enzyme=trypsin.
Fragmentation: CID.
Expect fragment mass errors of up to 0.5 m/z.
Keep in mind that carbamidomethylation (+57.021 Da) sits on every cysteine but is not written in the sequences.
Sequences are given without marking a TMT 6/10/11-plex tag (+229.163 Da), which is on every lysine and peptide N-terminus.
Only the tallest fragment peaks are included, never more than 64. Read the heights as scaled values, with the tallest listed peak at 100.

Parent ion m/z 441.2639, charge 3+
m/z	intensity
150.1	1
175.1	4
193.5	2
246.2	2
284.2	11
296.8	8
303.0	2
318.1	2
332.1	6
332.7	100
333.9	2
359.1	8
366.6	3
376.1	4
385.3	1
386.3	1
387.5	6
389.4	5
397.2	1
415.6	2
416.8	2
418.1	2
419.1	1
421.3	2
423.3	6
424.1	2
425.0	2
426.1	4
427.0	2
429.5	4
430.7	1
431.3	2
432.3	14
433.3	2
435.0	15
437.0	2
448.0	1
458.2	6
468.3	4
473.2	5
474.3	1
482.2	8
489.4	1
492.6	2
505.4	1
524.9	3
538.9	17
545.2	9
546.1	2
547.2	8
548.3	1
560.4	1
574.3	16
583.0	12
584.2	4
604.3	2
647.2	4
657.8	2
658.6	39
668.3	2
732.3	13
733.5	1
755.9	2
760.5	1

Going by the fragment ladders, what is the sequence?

Neutral precursor mass: 1320.770 Da, from m/z 441.2639 at charge 3+.

Starting from water plus a proton (19.018), the y series reads from the C-terminus:
y1 175.1: +156.1 = R
y2 246.2: +71.1 = A
y3 359.1: +112.9 = L/I
y4 458.2: +99.1 = V
y5 545.2: +87.0 = S
y6 658.6: +113.4 = L/I
Remaining mass between the last y ion and MH+: 663.2 = a stretch that the mass alone does not identify

Combined: [gap 663.2]LSVLAR. These steps give only the mass of each gap. Read L as L or I.

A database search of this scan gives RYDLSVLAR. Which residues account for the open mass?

663.2 = [TMT6plex]-RYD (calculated 663.354)
The peptide's calculated mass is 1320.772 Da.

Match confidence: near certain
Fragment assignments: 332.7 -> b3^2; 658.6 -> y6; 538.9 -> b7^2; 574.3 -> b8^2; 545.2 -> y5; 482.2 -> b6^2; 359.1 -> y3; 458.2 -> y4; 389.4 -> b4^2; 175.1 -> y1; 647.2 -> b3-NH3; 246.2 -> y2; 546.1 -> y5+i